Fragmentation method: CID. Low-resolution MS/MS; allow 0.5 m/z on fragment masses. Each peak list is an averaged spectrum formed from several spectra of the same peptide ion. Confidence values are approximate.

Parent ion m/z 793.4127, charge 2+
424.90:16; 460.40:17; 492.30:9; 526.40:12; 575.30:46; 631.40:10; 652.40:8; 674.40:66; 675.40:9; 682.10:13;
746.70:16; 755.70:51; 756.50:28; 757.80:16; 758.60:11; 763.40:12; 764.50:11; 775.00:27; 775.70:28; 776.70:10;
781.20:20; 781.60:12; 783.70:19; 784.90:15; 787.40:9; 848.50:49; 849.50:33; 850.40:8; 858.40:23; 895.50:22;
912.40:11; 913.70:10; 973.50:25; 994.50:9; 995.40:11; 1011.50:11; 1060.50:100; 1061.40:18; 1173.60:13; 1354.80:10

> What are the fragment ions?
460.40 -> y4, 575.30 -> y5 +D, 674.40 -> y6 +V, 787.40 -> y7 +I, 858.40 -> y8 +A, 973.50 -> y9 +D, 1060.50 -> y10 +S, 1173.60 -> y11 +L, 526.40 -> b5, 912.40 -> b9, 1011.50 -> b10 +V, 1354.80 -> b13 +DEV, 895.50 -> b9-NH3, 994.50 -> b10-NH3, 675.40 -> y6 isotope, 1061.40 -> y10 isotope

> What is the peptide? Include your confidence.
LANNLSDAIVDEVGR
Assignment confidence: very high
Alternatives: none in contention

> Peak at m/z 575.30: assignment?
Identity of m/z 575.30: y5 - the last 5 residues (DEVGR), charge 1+.

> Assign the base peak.
What appears at m/z 1060.50 is y10, namely the last 10 residues (SDAIVDEVGR), charge 1+.

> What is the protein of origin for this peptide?
Uncharacterized protein C167.05 (SPAC167.05, P87132), residues 585 to 599.